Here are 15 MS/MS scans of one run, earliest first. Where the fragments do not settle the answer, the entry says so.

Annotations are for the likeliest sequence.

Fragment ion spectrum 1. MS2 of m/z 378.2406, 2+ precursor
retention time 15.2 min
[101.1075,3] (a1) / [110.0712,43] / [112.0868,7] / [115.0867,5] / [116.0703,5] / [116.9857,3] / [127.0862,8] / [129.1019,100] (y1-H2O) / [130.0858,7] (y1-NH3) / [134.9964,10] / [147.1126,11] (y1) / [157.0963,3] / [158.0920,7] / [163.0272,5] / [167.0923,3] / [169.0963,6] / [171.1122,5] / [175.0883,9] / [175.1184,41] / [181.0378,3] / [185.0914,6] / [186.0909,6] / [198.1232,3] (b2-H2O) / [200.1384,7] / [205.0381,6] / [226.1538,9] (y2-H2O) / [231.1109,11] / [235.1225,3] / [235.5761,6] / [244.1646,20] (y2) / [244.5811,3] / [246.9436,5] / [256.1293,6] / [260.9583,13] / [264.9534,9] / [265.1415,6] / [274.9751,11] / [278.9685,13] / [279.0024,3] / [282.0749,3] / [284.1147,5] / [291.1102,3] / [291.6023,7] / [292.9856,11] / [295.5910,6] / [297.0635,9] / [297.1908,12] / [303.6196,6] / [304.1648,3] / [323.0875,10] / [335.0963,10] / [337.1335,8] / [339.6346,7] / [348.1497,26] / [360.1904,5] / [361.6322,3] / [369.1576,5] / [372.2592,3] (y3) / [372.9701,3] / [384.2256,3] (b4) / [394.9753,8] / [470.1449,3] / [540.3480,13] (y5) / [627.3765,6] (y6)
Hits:
* KSPAKPK, probability 85%
* something else, probability 15%

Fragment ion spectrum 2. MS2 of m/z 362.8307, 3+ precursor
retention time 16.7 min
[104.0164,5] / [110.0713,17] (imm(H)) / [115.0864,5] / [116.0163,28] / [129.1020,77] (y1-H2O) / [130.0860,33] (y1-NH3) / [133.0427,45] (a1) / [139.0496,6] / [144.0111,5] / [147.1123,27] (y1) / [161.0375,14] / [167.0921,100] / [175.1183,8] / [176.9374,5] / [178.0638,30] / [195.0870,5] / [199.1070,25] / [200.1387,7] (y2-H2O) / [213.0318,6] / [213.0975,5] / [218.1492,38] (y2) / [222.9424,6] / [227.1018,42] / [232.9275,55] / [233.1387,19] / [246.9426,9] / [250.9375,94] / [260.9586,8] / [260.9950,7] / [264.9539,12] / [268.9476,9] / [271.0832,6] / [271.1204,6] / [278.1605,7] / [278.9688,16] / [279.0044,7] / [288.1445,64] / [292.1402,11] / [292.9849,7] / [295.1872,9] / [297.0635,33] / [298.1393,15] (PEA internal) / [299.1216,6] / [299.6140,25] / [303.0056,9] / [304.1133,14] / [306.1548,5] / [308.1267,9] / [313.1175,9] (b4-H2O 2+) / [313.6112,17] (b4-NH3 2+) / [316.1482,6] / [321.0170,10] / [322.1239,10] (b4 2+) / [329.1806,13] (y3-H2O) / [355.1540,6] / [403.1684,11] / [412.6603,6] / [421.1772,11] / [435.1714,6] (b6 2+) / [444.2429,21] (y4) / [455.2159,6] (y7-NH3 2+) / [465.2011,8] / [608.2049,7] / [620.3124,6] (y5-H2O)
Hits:
* C[Carbamidomethyl]C[Carbamidomethyl]KH[Carbamidomethyl]PEAK, probability 40%
* something else, probability 60%

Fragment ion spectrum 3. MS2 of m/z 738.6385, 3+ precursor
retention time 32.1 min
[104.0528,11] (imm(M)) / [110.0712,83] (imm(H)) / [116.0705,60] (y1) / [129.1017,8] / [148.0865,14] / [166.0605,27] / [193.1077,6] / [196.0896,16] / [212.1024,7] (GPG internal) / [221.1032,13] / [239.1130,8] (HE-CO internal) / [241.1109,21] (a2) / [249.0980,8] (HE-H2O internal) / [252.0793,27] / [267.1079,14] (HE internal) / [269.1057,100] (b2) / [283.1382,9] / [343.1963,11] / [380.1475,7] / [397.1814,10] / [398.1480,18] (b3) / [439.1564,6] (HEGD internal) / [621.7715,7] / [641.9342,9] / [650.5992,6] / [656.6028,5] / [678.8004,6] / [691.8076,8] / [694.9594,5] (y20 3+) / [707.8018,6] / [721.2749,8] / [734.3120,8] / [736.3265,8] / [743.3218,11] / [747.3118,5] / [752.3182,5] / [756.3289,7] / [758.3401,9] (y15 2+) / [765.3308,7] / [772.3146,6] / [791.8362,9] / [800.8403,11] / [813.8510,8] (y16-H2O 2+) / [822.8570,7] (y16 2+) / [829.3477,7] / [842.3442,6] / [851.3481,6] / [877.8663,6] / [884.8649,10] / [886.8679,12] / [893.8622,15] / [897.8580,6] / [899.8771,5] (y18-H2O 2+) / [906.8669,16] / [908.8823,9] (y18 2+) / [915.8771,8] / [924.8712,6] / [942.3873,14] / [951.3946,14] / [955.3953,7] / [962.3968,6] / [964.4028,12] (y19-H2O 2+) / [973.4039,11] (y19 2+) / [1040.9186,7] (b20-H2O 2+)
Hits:
* MHEGDEGPGHHHKPGLGEGTP + a calcium ion in place of two protons (+37.947 Da) (site open), probability 40%
* something else, probability 60%

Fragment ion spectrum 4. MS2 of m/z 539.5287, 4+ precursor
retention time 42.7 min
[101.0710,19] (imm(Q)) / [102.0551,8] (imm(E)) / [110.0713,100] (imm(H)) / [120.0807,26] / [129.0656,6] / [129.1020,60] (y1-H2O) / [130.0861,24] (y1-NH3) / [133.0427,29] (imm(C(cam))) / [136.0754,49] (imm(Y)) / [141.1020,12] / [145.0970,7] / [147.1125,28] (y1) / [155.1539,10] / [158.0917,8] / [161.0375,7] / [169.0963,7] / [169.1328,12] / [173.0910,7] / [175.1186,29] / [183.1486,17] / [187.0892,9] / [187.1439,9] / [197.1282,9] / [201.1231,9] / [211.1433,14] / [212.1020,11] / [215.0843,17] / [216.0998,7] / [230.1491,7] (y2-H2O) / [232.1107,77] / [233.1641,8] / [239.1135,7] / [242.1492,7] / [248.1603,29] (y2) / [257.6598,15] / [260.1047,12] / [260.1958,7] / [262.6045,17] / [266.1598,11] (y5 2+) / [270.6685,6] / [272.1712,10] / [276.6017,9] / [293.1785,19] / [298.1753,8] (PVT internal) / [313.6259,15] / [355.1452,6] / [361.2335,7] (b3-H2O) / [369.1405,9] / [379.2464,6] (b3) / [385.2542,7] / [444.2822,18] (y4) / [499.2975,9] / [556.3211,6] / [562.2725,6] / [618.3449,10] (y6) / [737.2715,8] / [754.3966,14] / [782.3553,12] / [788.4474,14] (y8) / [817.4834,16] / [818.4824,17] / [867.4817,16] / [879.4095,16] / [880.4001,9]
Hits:
* HK[Methyl]VYAC[Carbamidomethyl]EVTHQGLSSPVTK, probability 30%
* HKVYAC[Carbamidomethyl]E[Methyl]VTHQGLSSPVTK, probability 5%
* something else, probability 65%

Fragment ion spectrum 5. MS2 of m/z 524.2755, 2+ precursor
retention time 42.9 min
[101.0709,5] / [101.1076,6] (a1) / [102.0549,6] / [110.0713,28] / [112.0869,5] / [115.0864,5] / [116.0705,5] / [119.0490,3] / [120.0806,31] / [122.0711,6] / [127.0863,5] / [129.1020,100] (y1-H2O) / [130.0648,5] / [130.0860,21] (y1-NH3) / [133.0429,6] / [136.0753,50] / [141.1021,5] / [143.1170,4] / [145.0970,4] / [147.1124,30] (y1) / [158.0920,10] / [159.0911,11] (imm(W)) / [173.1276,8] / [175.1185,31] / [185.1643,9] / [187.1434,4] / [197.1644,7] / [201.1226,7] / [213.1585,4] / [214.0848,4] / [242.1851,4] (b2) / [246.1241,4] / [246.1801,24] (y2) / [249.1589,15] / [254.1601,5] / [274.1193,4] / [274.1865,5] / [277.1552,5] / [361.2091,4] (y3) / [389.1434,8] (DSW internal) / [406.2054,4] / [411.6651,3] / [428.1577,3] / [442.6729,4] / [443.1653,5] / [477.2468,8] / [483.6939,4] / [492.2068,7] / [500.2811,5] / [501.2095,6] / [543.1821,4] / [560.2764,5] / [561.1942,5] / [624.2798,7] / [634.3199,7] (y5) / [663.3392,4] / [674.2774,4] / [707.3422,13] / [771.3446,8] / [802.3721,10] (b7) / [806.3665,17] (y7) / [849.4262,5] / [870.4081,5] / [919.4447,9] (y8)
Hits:
* KLGDSWDVK, probability 99%

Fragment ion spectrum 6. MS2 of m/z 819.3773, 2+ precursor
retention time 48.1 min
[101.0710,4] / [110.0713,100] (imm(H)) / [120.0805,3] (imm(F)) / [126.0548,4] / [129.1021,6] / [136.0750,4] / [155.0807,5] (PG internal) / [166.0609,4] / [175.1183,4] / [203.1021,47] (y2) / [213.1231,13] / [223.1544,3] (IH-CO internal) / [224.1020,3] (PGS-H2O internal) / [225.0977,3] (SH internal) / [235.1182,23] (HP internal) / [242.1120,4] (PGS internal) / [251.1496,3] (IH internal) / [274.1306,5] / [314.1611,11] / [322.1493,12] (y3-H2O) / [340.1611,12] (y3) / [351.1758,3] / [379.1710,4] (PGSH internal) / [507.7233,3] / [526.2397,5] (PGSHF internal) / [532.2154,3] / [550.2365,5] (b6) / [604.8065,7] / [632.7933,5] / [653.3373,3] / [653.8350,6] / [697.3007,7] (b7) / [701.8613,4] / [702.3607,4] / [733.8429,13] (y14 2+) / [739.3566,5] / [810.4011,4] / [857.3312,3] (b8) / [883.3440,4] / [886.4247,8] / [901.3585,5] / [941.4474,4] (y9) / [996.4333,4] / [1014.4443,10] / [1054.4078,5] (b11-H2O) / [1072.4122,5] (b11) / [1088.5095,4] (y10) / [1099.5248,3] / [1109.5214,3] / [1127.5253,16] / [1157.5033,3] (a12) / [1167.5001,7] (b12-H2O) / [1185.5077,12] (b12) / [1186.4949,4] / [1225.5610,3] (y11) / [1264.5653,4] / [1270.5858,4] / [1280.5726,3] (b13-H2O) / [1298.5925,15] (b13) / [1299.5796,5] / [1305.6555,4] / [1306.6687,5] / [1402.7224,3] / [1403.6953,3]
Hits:
* GNPGSHFC[Carbamidomethyl]GGTLIHPS, probability 99%

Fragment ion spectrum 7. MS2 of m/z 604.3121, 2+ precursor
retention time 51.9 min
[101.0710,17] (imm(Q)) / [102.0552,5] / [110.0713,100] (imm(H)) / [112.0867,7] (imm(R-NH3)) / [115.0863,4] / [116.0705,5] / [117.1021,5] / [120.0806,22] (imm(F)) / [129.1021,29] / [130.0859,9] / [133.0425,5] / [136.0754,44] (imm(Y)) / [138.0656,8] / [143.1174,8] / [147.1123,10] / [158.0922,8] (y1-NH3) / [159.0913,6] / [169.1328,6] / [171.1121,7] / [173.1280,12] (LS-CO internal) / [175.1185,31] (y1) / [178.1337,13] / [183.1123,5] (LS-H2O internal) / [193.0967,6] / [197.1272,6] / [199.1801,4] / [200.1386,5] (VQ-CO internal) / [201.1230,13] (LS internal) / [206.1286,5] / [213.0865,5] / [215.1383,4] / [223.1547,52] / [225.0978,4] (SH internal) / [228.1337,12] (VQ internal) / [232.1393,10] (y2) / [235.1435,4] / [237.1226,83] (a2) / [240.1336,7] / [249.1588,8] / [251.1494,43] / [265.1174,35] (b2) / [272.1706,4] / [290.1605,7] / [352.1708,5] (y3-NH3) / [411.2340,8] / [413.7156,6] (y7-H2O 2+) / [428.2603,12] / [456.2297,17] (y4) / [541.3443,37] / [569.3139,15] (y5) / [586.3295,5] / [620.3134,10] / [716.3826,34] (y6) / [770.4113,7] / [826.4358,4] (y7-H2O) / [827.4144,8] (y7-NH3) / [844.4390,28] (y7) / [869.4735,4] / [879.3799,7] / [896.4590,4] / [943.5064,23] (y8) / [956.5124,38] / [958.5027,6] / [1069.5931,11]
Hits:
* TYVQFLSHGR, probability 99%

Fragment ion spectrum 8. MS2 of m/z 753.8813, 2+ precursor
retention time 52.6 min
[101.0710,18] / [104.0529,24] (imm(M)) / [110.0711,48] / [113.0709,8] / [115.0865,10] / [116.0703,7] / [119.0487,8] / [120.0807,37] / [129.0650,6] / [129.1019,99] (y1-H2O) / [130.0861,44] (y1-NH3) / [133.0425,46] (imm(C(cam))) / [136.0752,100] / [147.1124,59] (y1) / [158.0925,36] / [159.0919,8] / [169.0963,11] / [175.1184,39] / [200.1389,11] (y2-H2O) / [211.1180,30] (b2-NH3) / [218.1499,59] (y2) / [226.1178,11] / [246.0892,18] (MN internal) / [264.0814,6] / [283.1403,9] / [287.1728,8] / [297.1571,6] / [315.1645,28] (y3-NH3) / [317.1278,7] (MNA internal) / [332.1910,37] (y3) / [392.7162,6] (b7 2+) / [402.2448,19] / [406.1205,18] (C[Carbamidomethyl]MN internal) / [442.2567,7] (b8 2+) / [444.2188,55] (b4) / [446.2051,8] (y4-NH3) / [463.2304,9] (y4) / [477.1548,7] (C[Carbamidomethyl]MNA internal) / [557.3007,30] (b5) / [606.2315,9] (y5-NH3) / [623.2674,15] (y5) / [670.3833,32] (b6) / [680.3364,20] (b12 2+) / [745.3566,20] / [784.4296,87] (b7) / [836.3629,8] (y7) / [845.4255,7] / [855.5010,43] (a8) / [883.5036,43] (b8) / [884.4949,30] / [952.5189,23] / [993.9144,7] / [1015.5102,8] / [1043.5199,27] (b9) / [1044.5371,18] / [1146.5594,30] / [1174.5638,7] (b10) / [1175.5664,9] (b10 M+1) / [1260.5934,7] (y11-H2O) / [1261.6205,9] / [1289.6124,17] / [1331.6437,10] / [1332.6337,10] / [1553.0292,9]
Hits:
* ARTDLLNVC[Carbamidomethyl]MNAK with an M+1 precursor, probability 99%

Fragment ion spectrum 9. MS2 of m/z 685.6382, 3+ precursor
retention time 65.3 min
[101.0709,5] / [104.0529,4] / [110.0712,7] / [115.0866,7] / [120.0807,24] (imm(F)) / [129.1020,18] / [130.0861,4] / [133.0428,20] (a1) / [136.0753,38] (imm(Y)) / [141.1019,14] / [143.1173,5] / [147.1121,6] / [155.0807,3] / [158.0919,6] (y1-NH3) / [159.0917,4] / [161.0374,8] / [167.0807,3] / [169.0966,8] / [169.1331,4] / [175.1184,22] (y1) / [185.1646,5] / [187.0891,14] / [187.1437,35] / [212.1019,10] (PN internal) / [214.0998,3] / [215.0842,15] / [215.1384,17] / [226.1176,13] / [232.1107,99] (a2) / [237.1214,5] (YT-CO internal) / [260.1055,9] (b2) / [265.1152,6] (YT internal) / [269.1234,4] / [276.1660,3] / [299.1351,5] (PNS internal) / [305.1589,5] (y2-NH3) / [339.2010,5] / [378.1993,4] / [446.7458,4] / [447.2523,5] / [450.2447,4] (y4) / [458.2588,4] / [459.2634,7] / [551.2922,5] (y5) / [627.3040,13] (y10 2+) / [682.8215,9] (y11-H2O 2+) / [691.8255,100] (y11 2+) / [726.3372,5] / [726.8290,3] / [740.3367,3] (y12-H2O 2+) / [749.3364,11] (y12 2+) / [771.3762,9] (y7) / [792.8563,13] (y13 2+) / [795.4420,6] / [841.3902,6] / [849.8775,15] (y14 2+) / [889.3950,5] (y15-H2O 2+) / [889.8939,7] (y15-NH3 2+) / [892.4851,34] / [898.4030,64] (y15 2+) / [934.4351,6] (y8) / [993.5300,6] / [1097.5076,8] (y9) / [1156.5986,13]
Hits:
* C[Carbamidomethyl]VPNSN[Deamidated]ERYYGYTGAFR, probability 99%

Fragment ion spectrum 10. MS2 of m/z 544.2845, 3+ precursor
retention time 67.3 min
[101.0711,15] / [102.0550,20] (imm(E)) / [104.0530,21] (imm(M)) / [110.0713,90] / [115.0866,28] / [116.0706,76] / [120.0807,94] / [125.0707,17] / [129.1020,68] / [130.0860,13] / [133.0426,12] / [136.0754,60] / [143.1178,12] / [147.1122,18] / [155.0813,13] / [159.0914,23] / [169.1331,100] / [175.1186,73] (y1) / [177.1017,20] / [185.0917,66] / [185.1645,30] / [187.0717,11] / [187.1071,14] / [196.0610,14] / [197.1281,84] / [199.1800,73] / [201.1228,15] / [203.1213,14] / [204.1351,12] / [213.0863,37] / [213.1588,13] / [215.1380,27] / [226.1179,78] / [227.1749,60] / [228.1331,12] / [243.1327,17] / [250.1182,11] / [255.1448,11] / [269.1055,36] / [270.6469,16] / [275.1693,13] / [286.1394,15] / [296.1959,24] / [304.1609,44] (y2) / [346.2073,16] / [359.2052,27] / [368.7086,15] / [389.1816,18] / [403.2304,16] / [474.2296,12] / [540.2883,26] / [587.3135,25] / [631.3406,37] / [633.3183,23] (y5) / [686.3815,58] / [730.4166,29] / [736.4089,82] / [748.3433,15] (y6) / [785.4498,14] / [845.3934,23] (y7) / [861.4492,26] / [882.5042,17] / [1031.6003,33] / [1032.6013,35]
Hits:
* KMINLSVPDTIDER, probability 85%
* something else, probability 15%

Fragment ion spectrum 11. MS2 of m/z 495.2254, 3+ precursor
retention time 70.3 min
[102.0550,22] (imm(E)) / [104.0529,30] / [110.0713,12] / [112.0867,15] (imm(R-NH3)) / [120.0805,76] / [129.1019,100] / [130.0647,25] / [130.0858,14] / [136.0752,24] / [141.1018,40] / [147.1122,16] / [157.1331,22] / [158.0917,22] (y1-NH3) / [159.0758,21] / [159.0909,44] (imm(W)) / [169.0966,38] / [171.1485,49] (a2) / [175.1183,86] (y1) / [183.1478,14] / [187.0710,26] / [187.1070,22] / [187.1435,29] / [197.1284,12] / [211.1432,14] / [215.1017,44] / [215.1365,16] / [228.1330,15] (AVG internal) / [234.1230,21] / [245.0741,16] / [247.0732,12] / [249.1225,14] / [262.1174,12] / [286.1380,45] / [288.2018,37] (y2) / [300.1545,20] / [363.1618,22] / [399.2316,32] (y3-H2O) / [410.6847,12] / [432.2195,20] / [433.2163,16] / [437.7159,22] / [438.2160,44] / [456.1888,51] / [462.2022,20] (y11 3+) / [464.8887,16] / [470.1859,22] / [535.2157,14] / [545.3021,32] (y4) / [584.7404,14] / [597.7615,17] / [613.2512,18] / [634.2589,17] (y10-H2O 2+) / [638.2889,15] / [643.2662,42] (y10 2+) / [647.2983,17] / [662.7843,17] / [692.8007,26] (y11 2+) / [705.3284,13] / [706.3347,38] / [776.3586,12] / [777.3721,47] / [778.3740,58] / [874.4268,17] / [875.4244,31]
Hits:
* VVWC[Carbamidomethyl]AVGEQELR with a calcium ion in place of two protons (+37.947 Da); the site is not settled, probability 40%
* something else, probability 60%

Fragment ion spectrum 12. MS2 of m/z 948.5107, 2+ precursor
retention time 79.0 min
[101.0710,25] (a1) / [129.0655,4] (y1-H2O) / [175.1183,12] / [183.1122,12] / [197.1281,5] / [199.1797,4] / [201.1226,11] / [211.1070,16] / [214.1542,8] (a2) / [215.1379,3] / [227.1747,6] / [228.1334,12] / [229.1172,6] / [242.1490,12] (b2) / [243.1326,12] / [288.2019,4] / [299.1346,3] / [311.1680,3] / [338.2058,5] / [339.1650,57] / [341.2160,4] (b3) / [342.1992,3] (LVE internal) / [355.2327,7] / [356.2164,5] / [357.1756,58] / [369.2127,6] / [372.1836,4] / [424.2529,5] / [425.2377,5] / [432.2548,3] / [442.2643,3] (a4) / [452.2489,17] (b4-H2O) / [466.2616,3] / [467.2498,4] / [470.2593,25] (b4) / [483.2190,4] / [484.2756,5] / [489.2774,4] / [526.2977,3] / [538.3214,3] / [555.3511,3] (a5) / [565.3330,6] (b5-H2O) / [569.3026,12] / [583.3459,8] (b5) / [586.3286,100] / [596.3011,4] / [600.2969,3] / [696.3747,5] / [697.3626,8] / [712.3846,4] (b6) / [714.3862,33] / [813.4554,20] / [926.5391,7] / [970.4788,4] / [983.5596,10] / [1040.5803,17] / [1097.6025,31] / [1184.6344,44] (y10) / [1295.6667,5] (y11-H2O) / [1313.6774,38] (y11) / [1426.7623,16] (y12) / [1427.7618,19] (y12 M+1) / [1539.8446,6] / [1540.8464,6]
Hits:
* QLVEIEKVVLHPNYSQ, probability 30%
* something else, probability 70%

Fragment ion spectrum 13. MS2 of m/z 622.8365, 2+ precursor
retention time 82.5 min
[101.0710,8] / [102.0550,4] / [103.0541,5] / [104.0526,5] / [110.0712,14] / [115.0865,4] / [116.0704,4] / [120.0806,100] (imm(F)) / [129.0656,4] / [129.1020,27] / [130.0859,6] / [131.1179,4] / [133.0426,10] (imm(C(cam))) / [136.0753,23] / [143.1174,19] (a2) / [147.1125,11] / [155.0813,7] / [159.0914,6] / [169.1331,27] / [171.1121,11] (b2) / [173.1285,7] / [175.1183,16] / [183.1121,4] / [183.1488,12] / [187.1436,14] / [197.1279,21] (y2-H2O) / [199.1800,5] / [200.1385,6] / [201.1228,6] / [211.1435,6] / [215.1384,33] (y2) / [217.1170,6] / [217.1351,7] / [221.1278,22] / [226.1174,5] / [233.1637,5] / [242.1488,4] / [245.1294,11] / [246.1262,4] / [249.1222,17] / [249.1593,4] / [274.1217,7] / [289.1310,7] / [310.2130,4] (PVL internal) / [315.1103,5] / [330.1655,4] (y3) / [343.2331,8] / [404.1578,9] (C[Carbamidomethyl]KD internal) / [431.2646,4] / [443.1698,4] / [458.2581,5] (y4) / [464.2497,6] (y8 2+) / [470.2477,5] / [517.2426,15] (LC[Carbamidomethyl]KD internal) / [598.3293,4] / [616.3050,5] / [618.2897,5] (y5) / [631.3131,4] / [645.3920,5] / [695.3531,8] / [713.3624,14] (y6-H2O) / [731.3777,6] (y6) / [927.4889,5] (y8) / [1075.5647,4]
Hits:
* GIFPVLC[Carbamidomethyl]KDPV, probability 99%

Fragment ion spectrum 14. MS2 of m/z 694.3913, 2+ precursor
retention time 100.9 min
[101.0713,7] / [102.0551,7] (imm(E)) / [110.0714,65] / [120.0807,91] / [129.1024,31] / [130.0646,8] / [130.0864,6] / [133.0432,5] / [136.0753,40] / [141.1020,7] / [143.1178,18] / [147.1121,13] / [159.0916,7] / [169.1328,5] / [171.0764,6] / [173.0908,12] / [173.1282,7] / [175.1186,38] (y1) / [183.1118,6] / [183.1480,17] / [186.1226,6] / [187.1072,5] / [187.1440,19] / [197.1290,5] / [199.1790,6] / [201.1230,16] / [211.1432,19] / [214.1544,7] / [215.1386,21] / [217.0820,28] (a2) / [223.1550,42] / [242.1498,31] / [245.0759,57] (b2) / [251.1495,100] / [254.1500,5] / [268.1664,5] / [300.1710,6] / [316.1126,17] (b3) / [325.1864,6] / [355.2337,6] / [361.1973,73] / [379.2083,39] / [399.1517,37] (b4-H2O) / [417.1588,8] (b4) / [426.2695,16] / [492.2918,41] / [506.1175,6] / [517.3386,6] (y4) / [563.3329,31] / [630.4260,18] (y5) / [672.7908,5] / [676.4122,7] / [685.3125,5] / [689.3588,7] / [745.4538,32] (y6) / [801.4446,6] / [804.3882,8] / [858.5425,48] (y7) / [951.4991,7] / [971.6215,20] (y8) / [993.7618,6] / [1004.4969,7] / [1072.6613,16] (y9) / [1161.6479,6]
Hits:
* DEATIIDILTKR, probability 99%

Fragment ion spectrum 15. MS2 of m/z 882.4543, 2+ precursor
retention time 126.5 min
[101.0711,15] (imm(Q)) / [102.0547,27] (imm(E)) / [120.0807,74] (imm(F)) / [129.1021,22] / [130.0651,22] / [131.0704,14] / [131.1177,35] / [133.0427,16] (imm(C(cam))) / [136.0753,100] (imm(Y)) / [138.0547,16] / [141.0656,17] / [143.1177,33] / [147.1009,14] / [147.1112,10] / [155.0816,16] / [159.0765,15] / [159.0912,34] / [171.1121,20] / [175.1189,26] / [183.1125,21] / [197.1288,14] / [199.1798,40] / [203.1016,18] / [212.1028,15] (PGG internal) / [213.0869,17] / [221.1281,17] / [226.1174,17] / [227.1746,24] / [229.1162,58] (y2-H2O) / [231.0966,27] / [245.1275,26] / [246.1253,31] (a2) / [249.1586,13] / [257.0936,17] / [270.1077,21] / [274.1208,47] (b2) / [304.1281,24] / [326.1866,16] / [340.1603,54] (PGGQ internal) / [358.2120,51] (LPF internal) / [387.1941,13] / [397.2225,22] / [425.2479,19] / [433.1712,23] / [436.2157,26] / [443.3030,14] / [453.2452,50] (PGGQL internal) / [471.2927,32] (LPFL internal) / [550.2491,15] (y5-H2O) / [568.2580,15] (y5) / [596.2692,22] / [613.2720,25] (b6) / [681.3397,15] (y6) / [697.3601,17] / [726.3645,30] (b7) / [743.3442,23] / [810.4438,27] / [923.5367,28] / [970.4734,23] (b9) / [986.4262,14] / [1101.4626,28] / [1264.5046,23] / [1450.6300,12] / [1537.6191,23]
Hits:
* LC[Carbamidomethyl]PGGQLPFLLYGTEV, probability 85%
* something else, probability 15%

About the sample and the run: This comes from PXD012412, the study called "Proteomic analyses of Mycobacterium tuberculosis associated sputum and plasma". The study covers Mycobacterium tuberculosis and Homo sapiens. Experimental condition: extract: FASP tryptic digest. enzyme=trypsin. Fragmentation by HCD; spectra measured on Q Exactive.